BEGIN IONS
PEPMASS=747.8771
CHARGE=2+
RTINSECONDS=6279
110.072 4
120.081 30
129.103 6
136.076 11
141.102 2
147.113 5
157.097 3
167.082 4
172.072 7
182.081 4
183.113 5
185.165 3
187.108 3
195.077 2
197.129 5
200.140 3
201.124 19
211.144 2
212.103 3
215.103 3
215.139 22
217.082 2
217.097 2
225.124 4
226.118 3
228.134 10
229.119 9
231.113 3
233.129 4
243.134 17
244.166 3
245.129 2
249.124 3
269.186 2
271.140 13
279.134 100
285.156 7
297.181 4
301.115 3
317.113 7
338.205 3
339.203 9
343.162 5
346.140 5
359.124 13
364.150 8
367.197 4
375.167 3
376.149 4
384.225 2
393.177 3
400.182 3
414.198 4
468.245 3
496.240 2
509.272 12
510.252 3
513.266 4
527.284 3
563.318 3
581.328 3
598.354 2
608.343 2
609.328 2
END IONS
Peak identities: y1 at 182.081, y2 at 279.134, y3 at 393.177, b2 at 243.134, b5 at 527.284, y3-H2O at 375.167, y3-NH3 at 376.149, b2-H2O at 225.124, b3-H2O at 338.205, b5-H2O at 509.272, b5-NH3 at 510.252, b6-H2O at 608.343, b6-NH3 at 609.328, a2 at 215.139, internal GV-CO at 129.103, internal GV at 157.097, internal NG at 172.072, internal IN-CO at 200.140, internal DI-CO at 201.124, internal NP at 212.103, internal TD at 217.082, internal IN at 228.134, internal DI at 229.119, internal FT-H2O at 231.113, internal FT at 249.124, internal NGV at 271.140, internal ING at 285.156, internal DIN at 343.162, internal FTD-H2O at 346.140, internal FTD at 364.150, internal INGV at 384.225, immonium F at 120.081, immonium Y at 136.076
Leading candidate: ELINGVFTDINPY, probability 0.80; alternatively something unlisted, probability 0.20

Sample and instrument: The analysed material came from Staphylococcus aureus. The sample: strain: SA191REV (sequence type 239); material: cells; medium: LB. Peptides were produced with trypsin as the protease. The mass spectrometer was Q Exactive HF.